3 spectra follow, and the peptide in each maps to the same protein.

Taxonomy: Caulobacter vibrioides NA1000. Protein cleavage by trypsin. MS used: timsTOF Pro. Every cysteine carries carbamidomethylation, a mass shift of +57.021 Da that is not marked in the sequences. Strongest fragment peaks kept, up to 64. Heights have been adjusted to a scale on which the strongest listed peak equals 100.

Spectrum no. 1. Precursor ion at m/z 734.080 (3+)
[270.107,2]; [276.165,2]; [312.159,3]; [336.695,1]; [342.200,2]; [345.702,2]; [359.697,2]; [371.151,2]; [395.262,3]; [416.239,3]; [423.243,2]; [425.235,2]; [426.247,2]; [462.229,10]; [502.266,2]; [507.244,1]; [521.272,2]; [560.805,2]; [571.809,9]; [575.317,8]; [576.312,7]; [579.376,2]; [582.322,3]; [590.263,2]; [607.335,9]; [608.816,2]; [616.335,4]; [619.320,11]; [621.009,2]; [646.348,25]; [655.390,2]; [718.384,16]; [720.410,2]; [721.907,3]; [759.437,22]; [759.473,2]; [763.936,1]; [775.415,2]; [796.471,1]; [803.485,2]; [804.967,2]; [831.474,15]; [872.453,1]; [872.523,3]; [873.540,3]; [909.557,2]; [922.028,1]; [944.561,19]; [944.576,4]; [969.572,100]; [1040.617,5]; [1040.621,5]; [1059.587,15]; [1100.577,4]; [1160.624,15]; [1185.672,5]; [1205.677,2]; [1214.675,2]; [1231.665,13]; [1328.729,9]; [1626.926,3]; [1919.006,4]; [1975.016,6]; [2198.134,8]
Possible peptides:
1) GRYEIVLLDTAPLLAIADTR | 0.99
Labelled peaks: y2 276.165, y4 462.229, y5 575.317, y6 646.348, y7 759.437, y8 872.523, y9 969.572, y10 1040.617, b5 619.320, b6 718.384, b6 2+ 359.697, b7 831.474, b7 2+ 416.239, b8 944.561, b9 1059.587, b10 1160.624, b11 1231.665, b11 2+ 616.335, b12 1328.729, b10-H2O 2+ 571.809, b11-H2O 2+ 607.335, b15-NH3 2+ 804.967, internal-EIV 342.200, internal-APLL 395.262

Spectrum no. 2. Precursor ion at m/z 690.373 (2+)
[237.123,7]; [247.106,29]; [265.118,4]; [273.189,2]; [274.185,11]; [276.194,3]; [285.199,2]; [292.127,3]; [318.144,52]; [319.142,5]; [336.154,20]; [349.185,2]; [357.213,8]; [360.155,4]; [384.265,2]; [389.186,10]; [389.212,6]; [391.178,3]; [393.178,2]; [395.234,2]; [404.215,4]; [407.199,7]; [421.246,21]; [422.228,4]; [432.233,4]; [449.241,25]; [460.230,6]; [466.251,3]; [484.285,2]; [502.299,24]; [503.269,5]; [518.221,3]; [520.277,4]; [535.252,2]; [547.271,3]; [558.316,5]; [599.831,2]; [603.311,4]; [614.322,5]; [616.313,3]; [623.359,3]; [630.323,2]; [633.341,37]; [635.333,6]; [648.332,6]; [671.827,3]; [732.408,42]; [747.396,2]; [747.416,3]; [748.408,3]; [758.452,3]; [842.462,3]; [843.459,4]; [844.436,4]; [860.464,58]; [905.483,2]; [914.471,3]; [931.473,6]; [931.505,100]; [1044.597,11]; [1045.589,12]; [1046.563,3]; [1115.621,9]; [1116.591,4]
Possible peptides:
1) YTAIAQVMLDVR | 0.99
Labelled peaks: y2 274.185, y3 389.212, y4 502.299, y5 633.341, y6 732.408, y7 860.464, y8 931.505, y8 2+ 466.251, y9 1044.597, y10 1115.621, y10 2+ 558.316, b2 265.118, b3 336.154, b4 449.241, b5 520.277, b6 648.332, b7 747.396, y4-H2O 484.285, y5-NH3 616.313, y7-H2O 842.462, y7-NH3 2+ 422.228, y8-NH3 914.471, y11-H2O 2+ 599.831, b2-H2O 247.106, b3-H2O 318.144, b6-H2O 630.323, a2 237.123, a4 421.246, internal-TAIA 357.213, y7-H2O isotope 843.459

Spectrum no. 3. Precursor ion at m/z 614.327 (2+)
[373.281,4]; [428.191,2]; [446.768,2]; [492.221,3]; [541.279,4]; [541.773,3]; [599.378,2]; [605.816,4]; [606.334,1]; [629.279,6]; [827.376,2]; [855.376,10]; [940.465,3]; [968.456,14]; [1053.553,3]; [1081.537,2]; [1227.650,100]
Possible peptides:
1) YGDRHPELLK | 0.99
Labelled peaks: y3 373.281, y5 599.378, y7 2+ 446.768, b4 492.221, b5 629.279, b7 855.376, b7 2+ 428.191, b8 968.456, b9 1081.537, b9 2+ 541.279, a7 827.376, a8 940.465, a9 1053.553, parent-NH3 2+ 605.816, parent 1227.650

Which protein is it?
non-specific protein-tyrosine kinase (CCNA_00163, A0A0H3C4L4).

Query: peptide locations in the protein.
YTAIAQVMLDVR (59-70), YGDRHPELLK (326-335), GRYEIVLLDTAPLLAIADTR (649-668).

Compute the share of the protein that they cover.
6% of the protein: 42 of 739 residues.